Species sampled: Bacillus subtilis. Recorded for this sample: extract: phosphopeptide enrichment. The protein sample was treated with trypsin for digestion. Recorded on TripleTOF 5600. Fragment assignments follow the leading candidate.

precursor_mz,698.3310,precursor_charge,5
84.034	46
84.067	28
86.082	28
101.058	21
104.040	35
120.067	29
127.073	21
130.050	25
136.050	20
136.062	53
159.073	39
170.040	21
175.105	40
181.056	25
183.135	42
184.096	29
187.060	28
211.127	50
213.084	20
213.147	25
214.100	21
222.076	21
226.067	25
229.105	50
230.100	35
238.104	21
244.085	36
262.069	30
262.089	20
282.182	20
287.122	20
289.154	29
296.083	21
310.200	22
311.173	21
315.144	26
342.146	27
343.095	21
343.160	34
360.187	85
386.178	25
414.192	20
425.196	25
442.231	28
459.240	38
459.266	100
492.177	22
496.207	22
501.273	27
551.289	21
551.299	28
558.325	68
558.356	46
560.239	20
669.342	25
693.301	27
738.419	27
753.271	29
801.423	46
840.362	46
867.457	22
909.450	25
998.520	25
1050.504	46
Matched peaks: 459.266 = y4 | 801.423 = y7 | 840.362 = b7 | 1050.504 = b9
Proposed peptide: GKYDDNFPLVVWQTGSGTQSNMNM[Oxidation]NEVVANR, probability 0.35; or GKYDDNFPLVVWQTGSGTQSNM[Oxidation]NMNEVVANR, probability 0.25
The peaks do not settle the modification site.